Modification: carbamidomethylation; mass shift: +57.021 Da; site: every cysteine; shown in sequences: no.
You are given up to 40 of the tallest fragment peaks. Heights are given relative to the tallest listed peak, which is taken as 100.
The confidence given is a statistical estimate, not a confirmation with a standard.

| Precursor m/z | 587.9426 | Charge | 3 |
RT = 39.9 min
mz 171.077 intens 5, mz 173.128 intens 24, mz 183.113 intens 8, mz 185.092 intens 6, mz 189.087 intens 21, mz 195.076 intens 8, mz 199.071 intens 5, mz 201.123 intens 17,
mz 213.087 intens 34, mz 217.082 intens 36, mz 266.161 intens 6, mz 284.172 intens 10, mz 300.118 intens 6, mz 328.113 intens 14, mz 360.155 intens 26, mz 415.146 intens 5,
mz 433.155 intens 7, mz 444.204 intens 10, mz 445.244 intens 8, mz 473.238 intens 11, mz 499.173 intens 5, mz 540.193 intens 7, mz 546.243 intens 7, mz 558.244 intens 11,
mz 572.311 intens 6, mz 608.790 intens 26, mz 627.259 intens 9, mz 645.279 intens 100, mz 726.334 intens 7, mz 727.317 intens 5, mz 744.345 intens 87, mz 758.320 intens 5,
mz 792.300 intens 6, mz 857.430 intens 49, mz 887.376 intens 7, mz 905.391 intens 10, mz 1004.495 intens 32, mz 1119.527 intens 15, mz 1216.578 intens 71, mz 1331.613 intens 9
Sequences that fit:
- ISETDPDFLVSNCHK: secure
Calculated monoisotopic mass: 1760.8039 Da
Bonds covered: 11 of 14
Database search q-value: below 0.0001
Protein: Aminotransferase class V domain-containing protein (SMACR_07302, A0A8S8ZNT8)
Residues: 232-246
Protein's organism: Sordaria macrospora
Residues whose order the peaks leave open: I1-S2, E3-T4, H14-K15
Labelled peaks: y5 at 645.279; y6 at 744.345; y10 at 1216.578; y7 at 857.430; int(SE) at 217.082; int(DP) at 213.087; y8 at 1004.495; y10++ at 608.790; int(PDF) at 360.155; a2 at 173.128; int(SE-CO) at 189.087; b2 at 201.123; y9 at 1119.527; int(DPD) at 328.113; int(PDFL) at 473.238; y4 at 558.244; y3 at 444.204; y2 at 284.172; b8 at 905.391; y5-H2O at 627.259; y11 at 1331.613; b2-H2O at 183.113; y6-H2O at 726.334; b8-H2O at 887.376; b5 at 546.243; int(SETD) at 433.155; int(PDFLV) at 572.311; int(DP-CO) at 185.092; y2-H2O at 266.161; b7 at 758.320; int(SNCH) at 499.173; y6-NH3 at 727.317; int(SE-H2O) at 199.071

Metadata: Sample: Sordaria macrospora. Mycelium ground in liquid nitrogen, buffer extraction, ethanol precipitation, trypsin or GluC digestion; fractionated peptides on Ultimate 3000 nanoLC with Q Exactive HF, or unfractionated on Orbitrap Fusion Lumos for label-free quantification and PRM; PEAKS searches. Sample details: strain: R19027 (wild type); genotype: wild type; genome: PRJNA391581; material: mycelium; time: 7 days; medium: BMM liquid medium; method: trypsin digestion, pH 8. Proteins were subjected to digestion with trypsin.